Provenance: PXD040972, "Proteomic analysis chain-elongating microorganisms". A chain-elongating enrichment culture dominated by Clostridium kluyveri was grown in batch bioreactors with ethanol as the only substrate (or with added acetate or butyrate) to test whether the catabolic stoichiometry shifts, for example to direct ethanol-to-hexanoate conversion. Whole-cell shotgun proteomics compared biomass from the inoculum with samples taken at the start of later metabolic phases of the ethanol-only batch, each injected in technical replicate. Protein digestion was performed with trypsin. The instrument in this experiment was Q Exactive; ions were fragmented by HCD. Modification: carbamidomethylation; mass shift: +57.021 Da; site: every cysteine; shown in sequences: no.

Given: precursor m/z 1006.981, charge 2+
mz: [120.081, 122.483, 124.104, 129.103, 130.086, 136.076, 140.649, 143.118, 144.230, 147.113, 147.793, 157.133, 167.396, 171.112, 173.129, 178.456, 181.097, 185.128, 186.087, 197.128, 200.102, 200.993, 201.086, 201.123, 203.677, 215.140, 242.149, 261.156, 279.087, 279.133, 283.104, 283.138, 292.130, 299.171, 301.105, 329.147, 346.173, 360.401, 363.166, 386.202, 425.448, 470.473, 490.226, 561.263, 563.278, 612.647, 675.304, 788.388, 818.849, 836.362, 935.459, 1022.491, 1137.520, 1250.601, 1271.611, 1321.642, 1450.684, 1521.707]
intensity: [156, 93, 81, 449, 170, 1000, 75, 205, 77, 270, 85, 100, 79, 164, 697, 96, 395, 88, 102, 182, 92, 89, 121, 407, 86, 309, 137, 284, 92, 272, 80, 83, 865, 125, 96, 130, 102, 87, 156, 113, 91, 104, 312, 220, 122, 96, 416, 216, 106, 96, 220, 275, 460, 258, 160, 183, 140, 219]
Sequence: TVYQAEALDSFLNANDNK (prob. 99%)
Elemental formula: C87H133N23O32 | Monoisotopic mass: 2011.9487 Da | Bonds covered: 14 of 17 | Stretches of unproven order: T1-V2, Y3-Q4, N15-D16
Fragment ions: {"136.076": "imm. Y", "292.130": "internal-YQ", "173.129": "a2+", "1137.520": "y10+", "129.103": "y1-H2O+", "675.304": "y6+", "201.123": "b2+", "490.226": "y4+", "261.156": "y2+", "1022.491": "y9+", "147.113": "y1+", "1250.601": "y11+", "561.263": "y5+", "935.459": "y8+", "1521.707": "y14+", "788.388": "y7+", "1321.642": "y12+", "130.086": "y1-NH3+", "120.081": "imm. F", "363.166": "internal-YQA", "1450.684": "y13+", "329.147": "internal-QAE", "299.171": "internal-LNA", "563.278": "b5+", "201.086": "internal-AE", "346.173": "b3-H2O+", "186.087": "internal-NA", "157.133": "internal-AL-CO", "200.102": "internal-QA", "185.128": "internal-AL"}